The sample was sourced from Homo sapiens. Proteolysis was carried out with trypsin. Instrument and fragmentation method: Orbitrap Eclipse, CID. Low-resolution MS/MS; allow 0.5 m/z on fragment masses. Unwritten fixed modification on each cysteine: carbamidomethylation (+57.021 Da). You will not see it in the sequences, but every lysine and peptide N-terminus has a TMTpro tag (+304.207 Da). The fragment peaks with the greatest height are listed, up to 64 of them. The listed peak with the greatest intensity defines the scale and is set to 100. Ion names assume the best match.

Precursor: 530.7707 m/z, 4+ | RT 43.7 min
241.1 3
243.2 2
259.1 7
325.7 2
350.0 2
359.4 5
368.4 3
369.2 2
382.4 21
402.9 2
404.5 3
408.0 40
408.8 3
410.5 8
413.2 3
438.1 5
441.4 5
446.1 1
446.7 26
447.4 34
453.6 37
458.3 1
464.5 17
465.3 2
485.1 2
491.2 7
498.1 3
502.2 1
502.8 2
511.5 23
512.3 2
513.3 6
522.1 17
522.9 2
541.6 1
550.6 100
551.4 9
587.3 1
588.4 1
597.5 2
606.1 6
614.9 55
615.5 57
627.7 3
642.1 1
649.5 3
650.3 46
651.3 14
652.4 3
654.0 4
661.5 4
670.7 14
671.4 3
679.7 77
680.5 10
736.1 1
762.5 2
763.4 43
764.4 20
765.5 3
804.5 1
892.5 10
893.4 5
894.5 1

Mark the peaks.
359.4 [y3(2+)], 382.4 [b4(2+)], 408.0 [y4(2+)], 410.5 [y8(3+)], 446.7 [b5(2+)], 453.6 [y9(3+)], 464.5 [y5(2+)], 511.5 [b6(2+)], 522.1 [y6(2+)], 550.6 [y7(2+)], 597.5 [b8(2+)], 614.9 [y8(2+)], 650.3 [b3], 651.3 [b3+i], 654.0 [b9(2+)], 670.7 [y9-18(2+) or y9-17(2+)], 679.7 [y9(2+)], 763.4 [b4], 764.4 [b4+i], 892.5 [b5], 893.4 [b5+i]

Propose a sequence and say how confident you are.
DDDIEEGDLPEHK
Estimated confidence: near certain

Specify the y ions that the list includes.
y3, y4, y5, y6, y7, y8 and y9.

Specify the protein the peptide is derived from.
LRP chaperone MESD (MESD, Q14696), residues 73 to 85.